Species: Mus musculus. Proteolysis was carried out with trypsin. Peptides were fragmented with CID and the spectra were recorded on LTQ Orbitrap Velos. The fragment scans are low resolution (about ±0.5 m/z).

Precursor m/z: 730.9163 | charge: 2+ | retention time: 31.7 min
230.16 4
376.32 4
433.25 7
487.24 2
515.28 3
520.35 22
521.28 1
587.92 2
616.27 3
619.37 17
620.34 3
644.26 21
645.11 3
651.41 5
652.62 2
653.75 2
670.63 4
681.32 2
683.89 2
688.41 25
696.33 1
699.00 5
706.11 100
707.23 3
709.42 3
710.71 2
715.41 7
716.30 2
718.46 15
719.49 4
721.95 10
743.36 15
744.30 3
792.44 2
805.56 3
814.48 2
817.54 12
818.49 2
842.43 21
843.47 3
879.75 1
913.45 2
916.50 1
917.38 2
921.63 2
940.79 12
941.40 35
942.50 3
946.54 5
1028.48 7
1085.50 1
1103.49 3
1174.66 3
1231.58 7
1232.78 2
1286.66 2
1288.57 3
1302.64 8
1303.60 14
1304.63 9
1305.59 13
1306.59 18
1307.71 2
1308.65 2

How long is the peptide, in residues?
9 residues.

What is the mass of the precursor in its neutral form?
A neutral mass of 1459.818 Da follows from (m/z − 1.00728) × 2.

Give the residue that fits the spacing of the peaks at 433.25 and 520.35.
A gap of 87.10 fits serine (S), residue mass 87.03.

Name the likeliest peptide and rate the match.
[+229.1629]-GC[+125.0477]EVVVSGK[+229.1629]
Chance of being right: 99%
Lower-ranked matches: none found

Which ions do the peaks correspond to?
y1 at 376.32, y2 at 433.25, y3 at 520.35, y4 at 619.37, y5 at 718.46, y6 at 817.54, y7 at 946.54, y8 at 1174.66, y8 2+ at 587.92, b2 at 515.28, b3 at 644.26, b4 at 743.36, b5 at 842.43, b6 at 941.40, b7 at 1028.48, b8 at 1085.50, a2 at 487.24, a3 at 616.27, a4 at 715.41, p-H2O 2+ at 721.95, y3 13C at 521.28, y4 13C at 620.34, b3 13C at 645.11, y5 13C at 719.49, b4 13C at 744.30, y6 13C at 818.49, b5 13C at 843.47, b6 13C at 942.50